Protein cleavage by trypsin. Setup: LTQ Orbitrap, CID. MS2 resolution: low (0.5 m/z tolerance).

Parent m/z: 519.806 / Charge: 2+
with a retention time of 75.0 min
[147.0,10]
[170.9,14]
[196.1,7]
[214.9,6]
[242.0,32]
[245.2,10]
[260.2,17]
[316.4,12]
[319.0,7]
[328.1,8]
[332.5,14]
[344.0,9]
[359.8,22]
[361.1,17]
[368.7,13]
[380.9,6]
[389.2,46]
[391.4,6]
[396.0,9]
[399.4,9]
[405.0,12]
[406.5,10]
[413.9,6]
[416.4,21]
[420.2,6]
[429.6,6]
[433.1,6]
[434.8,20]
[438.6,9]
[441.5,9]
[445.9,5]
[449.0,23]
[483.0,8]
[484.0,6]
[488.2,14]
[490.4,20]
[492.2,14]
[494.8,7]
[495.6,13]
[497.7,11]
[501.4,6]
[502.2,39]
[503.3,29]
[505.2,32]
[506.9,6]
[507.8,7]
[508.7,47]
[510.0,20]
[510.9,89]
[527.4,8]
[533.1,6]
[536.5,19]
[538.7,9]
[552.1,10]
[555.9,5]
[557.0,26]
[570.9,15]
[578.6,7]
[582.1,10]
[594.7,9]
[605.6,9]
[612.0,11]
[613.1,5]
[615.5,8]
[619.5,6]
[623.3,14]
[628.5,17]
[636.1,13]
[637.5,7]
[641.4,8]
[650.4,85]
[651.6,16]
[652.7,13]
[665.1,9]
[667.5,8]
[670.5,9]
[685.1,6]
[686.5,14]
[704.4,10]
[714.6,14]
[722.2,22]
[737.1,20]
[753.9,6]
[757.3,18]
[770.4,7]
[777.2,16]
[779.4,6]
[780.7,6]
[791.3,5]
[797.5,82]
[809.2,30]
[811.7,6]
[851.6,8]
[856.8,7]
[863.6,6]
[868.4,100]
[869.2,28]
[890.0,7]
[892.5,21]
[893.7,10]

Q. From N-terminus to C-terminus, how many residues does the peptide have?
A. 10 residues.

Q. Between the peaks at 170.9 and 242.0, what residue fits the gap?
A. The match is alanine (A): gap 71.1, residue mass 71.0.

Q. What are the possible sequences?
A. GLAFFSVGLK - 0.99

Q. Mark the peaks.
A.
* 868.4 = y8
* 510.9 = prec-H2O++
* 650.4 = y6
* 797.5 = y7
* 389.2 = b4
* 242.0 = b3
* 416.4 = y4
* 892.5 = b9
* 434.8 = y8++
* 361.1 = a4
* 260.2 = y2
* 651.6 = y6 isotope
* 623.3 = b6
* 170.9 = b2
* 147.0 = y1
* 704.4 = b7-H2O
* 399.4 = y7++ or y4-NH3

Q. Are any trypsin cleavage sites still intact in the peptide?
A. Missed sites: 0.

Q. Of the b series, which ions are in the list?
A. b2, b3, b4, b6 and b9.

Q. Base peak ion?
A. m/z 868.4: y8, the last 8 residues (AFFSVGLK), charge 1+.

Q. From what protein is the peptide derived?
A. Serum paraoxonase/arylesterase 2 (PON2, Q15165), residues 61 to 70.